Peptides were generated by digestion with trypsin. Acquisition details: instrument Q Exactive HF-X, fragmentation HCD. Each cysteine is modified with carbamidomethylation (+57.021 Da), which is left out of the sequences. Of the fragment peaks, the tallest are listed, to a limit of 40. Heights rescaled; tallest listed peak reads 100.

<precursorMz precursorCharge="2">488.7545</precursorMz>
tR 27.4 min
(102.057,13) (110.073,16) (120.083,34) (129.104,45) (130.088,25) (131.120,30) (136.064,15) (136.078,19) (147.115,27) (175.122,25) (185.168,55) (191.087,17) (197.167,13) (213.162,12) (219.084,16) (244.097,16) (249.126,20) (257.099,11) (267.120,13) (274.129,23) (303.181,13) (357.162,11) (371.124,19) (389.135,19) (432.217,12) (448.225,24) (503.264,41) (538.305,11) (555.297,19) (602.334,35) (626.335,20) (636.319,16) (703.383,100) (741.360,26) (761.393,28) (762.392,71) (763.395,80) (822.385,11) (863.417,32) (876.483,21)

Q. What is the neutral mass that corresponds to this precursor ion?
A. 975.494 Da, i.e. (m/z − 1.00728) × 2.

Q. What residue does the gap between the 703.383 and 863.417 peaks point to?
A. The two peaks differ by 160.034; this matches cysteine (C) with carbamidomethylation, residue mass 160.031.

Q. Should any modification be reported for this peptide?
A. No, there is none to report.

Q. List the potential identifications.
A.
1. ICTVAEGAR (99%)

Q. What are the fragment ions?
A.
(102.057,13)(E immonium) (110.073,16)(?) (120.083,34)(?) (129.104,45)(?) (130.088,25)(?) (131.120,30)(?) (136.064,15)(?) (136.078,19)(?) (147.115,27)(?) (175.122,25)(y1) (185.168,55)(?) (191.087,17)(?) (197.167,13)(?) (213.162,12)(?) (219.084,16)(?) (244.097,16)(?) (249.126,20)(?) (257.099,11)(?) (267.120,13)(?) (274.129,23)(b2) (303.181,13)(y3) (357.162,11)(b3-18) (371.124,19)(?) (389.135,19)(?) (432.217,12)(y8^2) (448.225,24)(?) (503.264,41)(y5) (538.305,11)(?) (555.297,19)(?) (602.334,35)(y6) (626.335,20)(?) (636.319,16)(?) (703.383,100)(y7) (741.360,26)(?) (761.393,28)(?) (762.392,71)(?) (763.395,80)(?) (822.385,11)(?) (863.417,32)(y8) (876.483,21)(?)

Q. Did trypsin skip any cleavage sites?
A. Missed cleavages: none.

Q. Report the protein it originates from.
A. DNA-directed RNA polymerase subunit alpha (rpoA, A0A2R7ZUH6, Carnobacterium divergens), residues 127 to 135; number of other genes with the same peptide: 1.

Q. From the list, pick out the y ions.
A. y1, y3, y5, y6, y7 and y8.